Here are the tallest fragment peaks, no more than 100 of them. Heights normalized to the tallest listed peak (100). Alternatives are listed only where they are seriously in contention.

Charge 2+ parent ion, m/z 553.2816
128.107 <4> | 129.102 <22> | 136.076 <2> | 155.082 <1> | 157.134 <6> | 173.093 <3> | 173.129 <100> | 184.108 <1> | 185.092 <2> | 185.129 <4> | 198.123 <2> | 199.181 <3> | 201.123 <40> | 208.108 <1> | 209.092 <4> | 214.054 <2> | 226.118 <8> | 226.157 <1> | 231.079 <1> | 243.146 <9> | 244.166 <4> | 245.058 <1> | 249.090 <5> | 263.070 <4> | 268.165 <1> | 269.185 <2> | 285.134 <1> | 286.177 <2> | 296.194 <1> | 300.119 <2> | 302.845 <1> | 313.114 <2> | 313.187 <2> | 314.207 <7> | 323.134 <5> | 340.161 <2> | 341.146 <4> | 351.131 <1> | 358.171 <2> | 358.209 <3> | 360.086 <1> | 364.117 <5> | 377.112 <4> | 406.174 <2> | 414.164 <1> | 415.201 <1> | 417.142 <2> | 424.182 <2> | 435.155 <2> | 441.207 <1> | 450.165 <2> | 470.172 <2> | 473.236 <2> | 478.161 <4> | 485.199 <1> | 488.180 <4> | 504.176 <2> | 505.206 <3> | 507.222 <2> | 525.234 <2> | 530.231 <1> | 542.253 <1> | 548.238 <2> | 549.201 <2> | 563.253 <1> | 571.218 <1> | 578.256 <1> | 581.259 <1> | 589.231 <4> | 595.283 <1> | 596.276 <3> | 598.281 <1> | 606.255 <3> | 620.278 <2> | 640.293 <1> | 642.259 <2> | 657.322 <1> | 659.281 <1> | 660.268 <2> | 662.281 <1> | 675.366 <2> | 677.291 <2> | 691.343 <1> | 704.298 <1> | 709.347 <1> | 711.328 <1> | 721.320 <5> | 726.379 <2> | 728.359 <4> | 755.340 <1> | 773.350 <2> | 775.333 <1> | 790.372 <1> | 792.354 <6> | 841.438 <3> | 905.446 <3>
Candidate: SLLATM[Oxidation]DNKP
Conf.: almost certain, 99%
Mods: oxidation on M6 | Monoisotopic mass: 1104.5485 Da | Precursor mass error: +0.1 ppm | Share of listed intensity explained: 63% | Termini: one end was not made by the enzyme | Order taken from the database: S1-L2, K9-P10
Fragment matches:
| m/z | ion |
|---|---|
| 244.166 | y2 |
| 358.209 | y3 |
| 473.236 | y4 |
| 620.278 | y5 |
| 721.320 | y6 |
| 792.354 | y7 |
| 905.446 | y8 |
| 201.123 | b2 |
| 314.207 | b3 |
| 226.157 | y2-H2O |
| 657.322 | y6-CH4SO |
| 704.298 | y6-NH3 |
| 728.359 | y7-CH4SO |
| 775.333 | y7-NH3 |
| 841.438 | y8-CH4SO |
| 296.194 | b3-H2O |
| 173.129 | a2 |
| 155.082 | internal AT-H2O |
| 157.134 | internal LA-CO |
| 173.093 | internal AT |
| 185.129 | internal LA |
| 231.079 | internal TM[Oxidation]-H2O |
| 243.146 | internal NK |
| 249.090 | internal TM[Oxidation] |
| 263.070 | internal M[Oxidation]D |
| 268.165 | internal LAT-H2O |
| 286.177 | internal LAT |
| 358.171 | internal DNK |
| 364.117 | internal TM[Oxidation]D |
| 377.112 | internal M[Oxidation]DN |
| 435.155 | internal ATM[Oxidation]D |
| 478.161 | internal TM[Oxidation]DN |
| 505.206 | internal M[Oxidation]DNK |

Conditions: The sample: material: conidial surface peptides (trypsin shaving); medium: potato dextrose agar. Proteins were digested with trypsin. Analysis was carried out on Q Exactive HF.